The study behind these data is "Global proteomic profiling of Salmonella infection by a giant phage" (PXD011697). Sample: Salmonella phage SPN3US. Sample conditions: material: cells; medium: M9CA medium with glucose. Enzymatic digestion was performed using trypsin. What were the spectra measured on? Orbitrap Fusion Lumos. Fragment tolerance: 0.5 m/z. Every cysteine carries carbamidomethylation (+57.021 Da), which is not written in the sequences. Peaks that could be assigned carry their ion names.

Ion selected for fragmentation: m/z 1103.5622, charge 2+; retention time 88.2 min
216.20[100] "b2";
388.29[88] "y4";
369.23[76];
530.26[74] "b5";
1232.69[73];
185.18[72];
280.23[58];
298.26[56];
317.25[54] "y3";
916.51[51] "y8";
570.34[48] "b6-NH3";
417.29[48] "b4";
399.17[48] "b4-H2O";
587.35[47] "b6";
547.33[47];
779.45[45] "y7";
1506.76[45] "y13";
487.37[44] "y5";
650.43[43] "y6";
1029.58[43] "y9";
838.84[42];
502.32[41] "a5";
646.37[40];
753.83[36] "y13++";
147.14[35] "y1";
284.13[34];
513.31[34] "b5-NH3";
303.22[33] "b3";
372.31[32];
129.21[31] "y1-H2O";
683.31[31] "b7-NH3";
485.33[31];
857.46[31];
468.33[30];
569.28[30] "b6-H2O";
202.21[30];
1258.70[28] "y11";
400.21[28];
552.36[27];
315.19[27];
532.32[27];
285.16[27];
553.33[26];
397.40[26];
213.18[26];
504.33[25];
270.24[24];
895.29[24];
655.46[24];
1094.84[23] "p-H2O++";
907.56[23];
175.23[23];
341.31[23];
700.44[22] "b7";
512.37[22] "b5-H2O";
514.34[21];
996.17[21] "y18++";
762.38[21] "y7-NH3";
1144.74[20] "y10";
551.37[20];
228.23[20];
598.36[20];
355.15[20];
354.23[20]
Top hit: SQSNLGITFNDLHEYVAGLK [firm, 99%]
PTMs: none | Calculated monoisotopic mass: 2205.1066 Da | Precursor mass error: +1.5 ppm | Share of listed intensity explained: 51% | Backbone bonds with an ion: 16 of 19 | Neutral mass: 2205.110 Da | Stretches of unproven order: S1-Q2, T8-F9, G18-L19